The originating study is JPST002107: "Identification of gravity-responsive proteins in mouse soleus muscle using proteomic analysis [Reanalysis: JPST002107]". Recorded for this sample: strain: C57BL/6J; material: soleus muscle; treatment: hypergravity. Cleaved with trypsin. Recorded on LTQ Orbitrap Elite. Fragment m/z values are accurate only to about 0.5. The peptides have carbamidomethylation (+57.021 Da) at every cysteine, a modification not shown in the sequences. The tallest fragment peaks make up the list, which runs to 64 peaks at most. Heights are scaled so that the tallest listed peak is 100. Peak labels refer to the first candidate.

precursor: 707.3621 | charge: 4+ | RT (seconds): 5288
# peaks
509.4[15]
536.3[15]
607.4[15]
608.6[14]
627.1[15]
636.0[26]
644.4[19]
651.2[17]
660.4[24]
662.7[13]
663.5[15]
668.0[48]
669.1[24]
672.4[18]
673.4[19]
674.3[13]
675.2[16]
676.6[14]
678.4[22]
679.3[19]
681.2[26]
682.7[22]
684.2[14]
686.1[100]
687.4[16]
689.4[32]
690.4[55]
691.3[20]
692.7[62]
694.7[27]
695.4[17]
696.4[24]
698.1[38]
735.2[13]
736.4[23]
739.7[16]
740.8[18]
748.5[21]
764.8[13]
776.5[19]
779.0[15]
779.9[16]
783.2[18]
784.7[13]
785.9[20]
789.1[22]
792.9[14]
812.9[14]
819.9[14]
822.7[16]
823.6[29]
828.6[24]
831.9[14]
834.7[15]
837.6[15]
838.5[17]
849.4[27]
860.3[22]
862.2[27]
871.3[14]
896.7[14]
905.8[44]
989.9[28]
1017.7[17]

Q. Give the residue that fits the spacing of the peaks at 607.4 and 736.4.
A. The gap is 129.0, which matches glutamate (E), residue mass 129.0.

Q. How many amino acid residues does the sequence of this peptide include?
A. The peptide is 27 residues long.

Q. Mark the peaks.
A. 536.3 y(5) | 607.4 y(6) +A | 736.4 y(7) +E | 849.4 y(8) +L | 1017.7 y(10) +PA | 779.0 y(15)^2 | 636.0 b(12)^2 | 692.7 b(13)^2 +I | 812.9 b(15)^2 +IQ | 905.8 b(17)^2 +AN

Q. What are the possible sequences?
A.
1. DQTPGKGTLEDQIIQANPALEAFGNAK | high